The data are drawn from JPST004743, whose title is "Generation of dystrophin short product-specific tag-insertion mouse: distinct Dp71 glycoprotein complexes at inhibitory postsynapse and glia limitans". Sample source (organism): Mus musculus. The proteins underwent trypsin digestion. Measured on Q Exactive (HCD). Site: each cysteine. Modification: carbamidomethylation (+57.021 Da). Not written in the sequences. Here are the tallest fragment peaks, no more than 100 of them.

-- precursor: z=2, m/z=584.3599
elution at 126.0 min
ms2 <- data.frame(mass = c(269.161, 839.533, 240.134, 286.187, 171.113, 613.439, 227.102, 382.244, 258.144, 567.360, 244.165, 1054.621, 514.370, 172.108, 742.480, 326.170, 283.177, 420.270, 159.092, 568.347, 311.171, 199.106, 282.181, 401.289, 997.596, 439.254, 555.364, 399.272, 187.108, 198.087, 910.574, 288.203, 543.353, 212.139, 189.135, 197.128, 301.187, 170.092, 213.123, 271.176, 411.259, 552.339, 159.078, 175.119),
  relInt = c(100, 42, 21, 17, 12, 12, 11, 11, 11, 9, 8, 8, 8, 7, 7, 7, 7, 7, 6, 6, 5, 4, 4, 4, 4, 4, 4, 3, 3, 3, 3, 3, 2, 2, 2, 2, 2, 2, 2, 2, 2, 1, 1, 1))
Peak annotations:
189.135 → y1
288.203 → y2
401.289 → y3
514.370 → y4
613.439 → y5
742.480 → y6
839.533 → y7
420.270 → y7(2+)
910.574 → y8
997.596 → y9
1054.621 → y10
171.113 → b2
258.144 → b3
172.108 → y1-NH3
271.176 → y2-NH3
240.134 → b3-H2O
311.171 → b4-H2O
159.078 → int. SA
199.106 → int. PE-CO
227.102 → int. PE
326.170 → int. PEV
439.254 → int. PEVL
552.339 → int. PEVLL
Top candidate: LGSAPEVLLVR(me) - 90%
Modifications: methylation on R11 | Intensity explained: 48% | Backbone bonds with an ion: 10 of 10 | Protein: Tripartite motif-containing protein 3 (Trim3, Q9R1R2) | Residues: 261-271 | Taxon: Mus musculus | Stretches of unproven order: none